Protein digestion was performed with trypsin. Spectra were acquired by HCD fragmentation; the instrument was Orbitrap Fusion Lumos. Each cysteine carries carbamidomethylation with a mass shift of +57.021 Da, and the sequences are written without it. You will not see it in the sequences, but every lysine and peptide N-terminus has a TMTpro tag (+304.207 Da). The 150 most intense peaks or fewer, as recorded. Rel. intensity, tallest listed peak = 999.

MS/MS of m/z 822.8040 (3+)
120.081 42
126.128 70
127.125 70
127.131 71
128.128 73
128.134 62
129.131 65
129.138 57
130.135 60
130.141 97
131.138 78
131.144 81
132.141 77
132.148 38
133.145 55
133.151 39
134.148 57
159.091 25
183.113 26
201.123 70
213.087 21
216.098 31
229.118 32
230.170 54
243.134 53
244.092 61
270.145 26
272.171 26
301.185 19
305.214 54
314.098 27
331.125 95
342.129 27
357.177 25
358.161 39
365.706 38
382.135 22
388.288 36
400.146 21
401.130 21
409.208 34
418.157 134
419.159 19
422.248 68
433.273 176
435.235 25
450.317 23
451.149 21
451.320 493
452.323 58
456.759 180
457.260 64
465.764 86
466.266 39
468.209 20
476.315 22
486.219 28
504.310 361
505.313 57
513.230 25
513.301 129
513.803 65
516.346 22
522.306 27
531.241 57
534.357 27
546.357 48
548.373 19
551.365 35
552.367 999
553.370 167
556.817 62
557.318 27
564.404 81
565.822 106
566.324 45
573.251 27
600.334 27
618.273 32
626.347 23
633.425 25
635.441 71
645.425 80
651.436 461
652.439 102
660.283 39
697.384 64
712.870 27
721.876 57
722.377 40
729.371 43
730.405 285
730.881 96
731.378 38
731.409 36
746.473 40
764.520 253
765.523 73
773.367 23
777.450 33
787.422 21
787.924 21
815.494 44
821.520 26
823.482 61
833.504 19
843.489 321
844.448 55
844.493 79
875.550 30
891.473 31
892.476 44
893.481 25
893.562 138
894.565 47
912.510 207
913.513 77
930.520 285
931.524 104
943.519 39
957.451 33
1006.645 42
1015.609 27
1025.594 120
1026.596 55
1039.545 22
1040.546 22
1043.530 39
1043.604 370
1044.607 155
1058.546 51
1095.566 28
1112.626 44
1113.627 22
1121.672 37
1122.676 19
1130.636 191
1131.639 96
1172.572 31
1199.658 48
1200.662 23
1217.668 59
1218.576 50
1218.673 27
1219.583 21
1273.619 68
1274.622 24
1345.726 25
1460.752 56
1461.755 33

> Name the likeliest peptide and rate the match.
{"QAPELSLSSQDLELVTK": "confident"}

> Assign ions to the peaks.
552.367 [y(2)+] | 451.320 [y(1)+] | 651.436 [y(3)+] | 1043.604 [b(7)+] | 504.310 [b(2)+] | 843.489 [b(5)+] | 930.520 [b(6)+] | 730.405 [b(4)+] | 764.520 [y(4)+] | 912.510 [b(6)-H2O+] | 1130.636 [b(8)+] | 433.273 [b(1)+] | 553.370 [y(2)+ M+1] | 1044.607 [b(7)+ M+1] | 893.562 [y(5)+] | 418.157 [internal-SSQD] | 1025.594 [b(7)-H2O+] | 931.524 [b(6)+ M+1] | 652.439 [y(3)+ M+1] | 130.141 [reporter] | 1131.639 [b(8)+ M+1] | 331.125 [internal-SQD] | 131.144 [reporter] | 844.493 [b(5)+ M+1] | 131.138 [reporter] | 913.513 [b(6)-H2O+ M+1] | 132.141 [reporter] | 128.128 [reporter] | 765.523 [y(4)+ M+1] | 127.131 [reporter] | 126.128 [reporter] | 127.125 [reporter] | 201.123 [internal-LS] | 129.131 [reporter] | 128.134 [reporter] | 244.092 [internal-QD] | 130.135 [reporter] | 1217.668 [b(9)+] | 452.323 [y(1)+ M+1] | 134.148 [reporter] | 505.313 [b(2)+ M+1] | 129.138 [reporter] | 1460.752 [b(11)+] | 1026.596 [b(7)-H2O+ M+1] | 133.145 [reporter] | 305.214 [whole tag] | 243.134 [internal-EL] | 1199.658 [b(9)-H2O+] | 894.565 [y(5)+ M+1] | 1112.626 [b(8)-H2O+] | 815.494 [a(5)+] | 1006.645 [y(6)+] | 133.151 [reporter] | 358.161 [internal-DLE] | 132.148 [reporter] | 1121.672 [y(7)+] | 731.409 [b(4)+ M+1] | 1461.755 [b(11)+ M+1] | 229.118 [internal-DL] | 216.098 [internal-SQ] | 875.550 [y(5)-H2O+] | 486.219 [internal-QDLE] | 1218.673 [b(9)+ M+1] | 534.357 [y(2)-H2O+] | 1015.609 [a(7)+] | 183.113 [internal-LS-H2O] | 357.177 [internal-QDL] | 633.425 [y(3)-H2O+] | 1345.726 [b(10)+] | 1200.662 [b(9)-H2O+ M+1] | 1113.627 [b(8)-H2O+ M+1] | 476.315 [a(2)+] | 419.159 [internal-SSQD M+1] | 1122.676 [y(7)+ M+1]